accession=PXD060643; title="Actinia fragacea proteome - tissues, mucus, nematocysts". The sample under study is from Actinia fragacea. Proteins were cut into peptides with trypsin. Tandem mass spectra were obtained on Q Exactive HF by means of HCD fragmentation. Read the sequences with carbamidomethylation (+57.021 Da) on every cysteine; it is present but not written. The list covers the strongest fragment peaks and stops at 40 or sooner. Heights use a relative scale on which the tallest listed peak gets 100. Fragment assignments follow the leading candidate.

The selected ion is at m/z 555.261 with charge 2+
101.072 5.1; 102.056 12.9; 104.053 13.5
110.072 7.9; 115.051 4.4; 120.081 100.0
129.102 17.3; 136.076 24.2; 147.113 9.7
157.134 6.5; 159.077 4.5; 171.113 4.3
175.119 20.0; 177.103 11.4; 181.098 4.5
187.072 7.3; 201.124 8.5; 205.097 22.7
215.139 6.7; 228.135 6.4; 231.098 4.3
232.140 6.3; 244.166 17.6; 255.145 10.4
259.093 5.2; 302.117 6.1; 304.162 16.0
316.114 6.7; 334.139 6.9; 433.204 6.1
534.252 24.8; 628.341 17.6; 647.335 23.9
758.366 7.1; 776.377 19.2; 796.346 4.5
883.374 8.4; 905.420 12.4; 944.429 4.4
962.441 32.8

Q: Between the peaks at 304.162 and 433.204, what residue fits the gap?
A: The gap comes to 129.042. The residue that fits is glutamate (E), residue mass 129.043.

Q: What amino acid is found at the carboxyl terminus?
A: R, arginine.

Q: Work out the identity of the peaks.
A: y1+ +R 175.119, y2+ +E 304.162, y3+ +E 433.204, y4+ +T 534.252, y5+ +L 647.335, y6+ +E 776.377, y7+ +E 905.420, y8+ +G 962.441, b2+ +FG 205.097, b3+ +E 334.139, y6-H2O+ 758.366, y8-H2O+ 944.429, a2+ 177.103, int. GE-CO 159.077, int. GE 187.072, int. LT 215.139, int. TE 231.098, int. EE 259.093, int. GEE 316.114, imm. E 102.056, imm. F 120.081

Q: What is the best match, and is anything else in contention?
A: FGEELTEER
Assignment confidence: 99%
Lower-ranked matches: none in contention

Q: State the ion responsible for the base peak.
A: What appears at m/z 120.081 is imm. F, namely the immonium ion of phenylalanine.